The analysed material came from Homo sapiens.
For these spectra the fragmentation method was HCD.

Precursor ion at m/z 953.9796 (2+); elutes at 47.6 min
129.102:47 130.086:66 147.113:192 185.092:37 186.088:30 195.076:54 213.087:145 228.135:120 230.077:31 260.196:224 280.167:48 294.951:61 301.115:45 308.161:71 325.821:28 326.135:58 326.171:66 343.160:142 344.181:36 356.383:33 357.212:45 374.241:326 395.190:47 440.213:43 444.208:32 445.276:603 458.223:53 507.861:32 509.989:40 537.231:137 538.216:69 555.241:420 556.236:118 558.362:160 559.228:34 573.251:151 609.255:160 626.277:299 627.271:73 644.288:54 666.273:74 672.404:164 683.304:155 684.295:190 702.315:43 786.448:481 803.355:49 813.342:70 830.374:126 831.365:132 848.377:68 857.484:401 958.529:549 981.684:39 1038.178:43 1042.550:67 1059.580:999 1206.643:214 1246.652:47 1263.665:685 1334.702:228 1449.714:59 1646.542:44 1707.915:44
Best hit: ETLNDAGFTTANNIANLK, probability 99%
PTMs: none
Monoisotopic mass: 1905.9432 Da
Precursor error: +0.7 ppm
Share of listed intensity explained: 81%
Taxon: Homo sapiens
Neutral mass: 1905.945 Da
Ion assignments:
129.102 47 y1-H2O
130.086 66 y1-NH3
147.113 192 y1
185.092 37 none
186.088 30 internal AN
195.076 54 none
213.087 145 b2-H2O
228.135 120 internal LN
230.077 31 internal ND
260.196 224 y2
280.167 48 none
294.951 61 none
301.115 45 internal NDA
308.161 71 none
325.821 28 none
326.135 58 none
326.171 66 b3-H2O
343.160 142 internal LND
344.181 36 b3
356.383 33 none
357.212 45 y3-NH3
374.241 326 y3
395.190 47 none
440.213 43 b4-H2O
444.208 32 internal TLND
445.276 603 y4
458.223 53 b4
507.861 32 none
509.989 40 none
537.231 137 none
538.216 69 none
555.241 420 b5-H2O
556.236 118 none
558.362 160 y5
559.228 34 none
573.251 151 b5
609.255 160 none
626.277 299 b6-H2O
627.271 73 none
644.288 54 b6
666.273 74 none
672.404 164 y6
683.304 155 b7-H2O
684.295 190 none
702.315 43 none
786.448 481 y7
803.355 49 none
813.342 70 none
830.374 126 b8-H2O
831.365 132 none
848.377 68 b8
857.484 401 y8
958.529 549 y9
981.684 39 none
1038.178 43 none
1042.550 67 y10-NH3
1059.580 999 y10
1206.643 214 y11
1246.652 47 y12-NH3
1263.665 685 y12
1334.702 228 y13
1449.714 59 y14
1646.542 44 none
1707.915 44 none